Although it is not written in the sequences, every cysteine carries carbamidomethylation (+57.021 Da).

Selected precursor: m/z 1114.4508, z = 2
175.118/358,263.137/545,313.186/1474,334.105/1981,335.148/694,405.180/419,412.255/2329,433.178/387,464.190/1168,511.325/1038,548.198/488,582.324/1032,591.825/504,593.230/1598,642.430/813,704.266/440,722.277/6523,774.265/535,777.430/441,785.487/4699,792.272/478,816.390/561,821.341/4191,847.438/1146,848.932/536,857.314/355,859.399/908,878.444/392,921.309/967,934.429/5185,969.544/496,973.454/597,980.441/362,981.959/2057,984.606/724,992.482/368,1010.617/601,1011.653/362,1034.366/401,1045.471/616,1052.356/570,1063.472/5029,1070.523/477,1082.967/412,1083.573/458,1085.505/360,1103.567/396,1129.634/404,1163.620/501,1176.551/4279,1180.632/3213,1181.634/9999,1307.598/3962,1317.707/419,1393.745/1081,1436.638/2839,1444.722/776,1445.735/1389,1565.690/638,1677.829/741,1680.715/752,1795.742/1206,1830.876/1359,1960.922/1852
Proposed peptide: SDMVDDEEMLELVEEECR
Certainty: 85%
Next best: none of these - 15%
Observed mass: 2226.887 Da | Order not fixed by the main ion series: S1-M3
Peak identities: y_1 175.12 | b_3 334.11 | y_2 335.15 | a_4 405.18 | b_4 433.18 | y_3 464.19 | b_5 548.20 | y_4 593.23 | y_5-H2O 704.27 | y_5 722.28 | b_7-H2O 774.27 | b_7 792.27 | y_6 821.34 | b_8 921.31 | y_7 934.43 | y_8-H2O 1045.47 | b_9 1052.36 | y_8 1063.47 | y_9 1176.55 | y_10 1307.60 | y_11 1436.64 | y_12 1565.69 | y_13 1680.72 | y_14 1795.74

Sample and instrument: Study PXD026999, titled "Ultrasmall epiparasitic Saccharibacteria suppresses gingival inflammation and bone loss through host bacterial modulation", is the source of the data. Organism of origin: Schaalia odontolytica. Cells grown 24 h in BHI; SDS boiling, freeze-thaw and washes to purify cell walls; mutanolysin release of cell wall proteins; FASP trypsin digestion; C18 cleanup; nanoLC-MS/MS on Orbitrap Fusion. Experimental condition: material: cell wall; medium: brain heart infusion (BHI) broth; time: 24 h growth; extract: mutanolysin-released cell wall proteins. The peptides result from digestion with trypsin. Recorded on Orbitrap Fusion.